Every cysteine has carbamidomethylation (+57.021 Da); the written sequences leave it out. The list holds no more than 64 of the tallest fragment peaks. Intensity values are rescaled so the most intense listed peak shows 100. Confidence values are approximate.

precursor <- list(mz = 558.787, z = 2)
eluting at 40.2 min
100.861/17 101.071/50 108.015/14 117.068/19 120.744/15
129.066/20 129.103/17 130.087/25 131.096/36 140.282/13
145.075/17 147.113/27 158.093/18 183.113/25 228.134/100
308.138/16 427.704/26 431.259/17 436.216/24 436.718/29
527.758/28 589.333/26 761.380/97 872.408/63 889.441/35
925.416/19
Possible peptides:
1) GAVQGDGTGNLK 0.99
PTMs: none; Bonds covered: 6 of 11; Species: Physcomitrium patens; Measured neutral mass: 1115.559 Da; Residues whose order the peaks leave open: G1-A2, G5-D6, G7-T8, G9-L11
Ion assignments:
101.071 a2
129.066 b2
129.103 y1-18
130.087 y1-17
147.113 y1
228.134 b3
431.259 y4
436.216 y9-18(2+)
589.333 y6
761.380 y8
872.408 y9-17
889.441 y9

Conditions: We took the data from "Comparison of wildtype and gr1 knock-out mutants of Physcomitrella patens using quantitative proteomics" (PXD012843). Sample: Physcomitrium patens. Digestion protease: trypsin. Instrument and fragmentation method: Q Exactive, HCD.